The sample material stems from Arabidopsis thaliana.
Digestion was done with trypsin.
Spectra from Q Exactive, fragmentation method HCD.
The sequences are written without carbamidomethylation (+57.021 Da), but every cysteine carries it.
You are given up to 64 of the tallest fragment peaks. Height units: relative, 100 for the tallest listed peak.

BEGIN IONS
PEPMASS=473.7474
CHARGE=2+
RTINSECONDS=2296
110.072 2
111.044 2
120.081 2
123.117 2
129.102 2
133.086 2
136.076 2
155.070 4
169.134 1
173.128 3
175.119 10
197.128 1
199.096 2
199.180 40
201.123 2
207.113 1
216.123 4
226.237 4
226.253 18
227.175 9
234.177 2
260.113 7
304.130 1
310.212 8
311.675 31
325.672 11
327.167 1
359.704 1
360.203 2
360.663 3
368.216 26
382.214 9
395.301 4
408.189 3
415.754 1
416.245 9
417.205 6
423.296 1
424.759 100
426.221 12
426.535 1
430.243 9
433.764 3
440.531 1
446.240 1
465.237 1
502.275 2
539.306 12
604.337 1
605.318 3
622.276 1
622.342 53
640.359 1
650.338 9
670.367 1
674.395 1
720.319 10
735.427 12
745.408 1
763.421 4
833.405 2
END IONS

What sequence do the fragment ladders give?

The 2+ precursor ion, m/z 473.7474, has neutral mass 945.480 Da.

y series, read from the C-terminus, starting from water plus a proton (19.018):
y1 175.119: +156.101 = R
y3 426.221: +251.102 = maybe H + N; order not shown
y4 539.306: +113.085 = L/I
y5 720.319: +181.013 = T(+79.97)
y6 833.405: +113.086 = L/I
Whole peptide (MH+) minus the last y ion: 113.08 = L/I

b ladder as read from the N-terminus, with a proton (1.007) as the base:
b2 227.175: +226.168 = a gap consistent with L/I + L/I
b3 408.189: +181.014 = T(+79.97)

So far the sequence reads LLT[Phospho]L{251.102}R, with masses in place of the unread parts. Mass does not tell L from I, so L stands for either.

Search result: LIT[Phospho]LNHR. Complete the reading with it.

251.102 = NH (calculated 251.102)
Peptide mass: 945.480 Da (calculated).

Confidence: 90%
Alternatives: ILT[Phospho]LNHR, 10%
Annotation for the first candidate: 110.07 (H immonium), 175.12 (y1), 199.18 (a2), 227.18 (b2), 310.21 (b3-98), 311.68 (y5-98^2), 360.66 (y5^2), 368.22 (y6-98^2), 408.19 (b3), 417.21 (y6^2), 423.30 (b4-98), 424.76 (precursor-98^2), 426.22 (y3), 465.24 (precursor-17^2), 539.31 (y4), 622.34 (y5-98), 674.40 (b6-98), 720.32 (y5), 735.43 (y6-98), 833.41 (y6)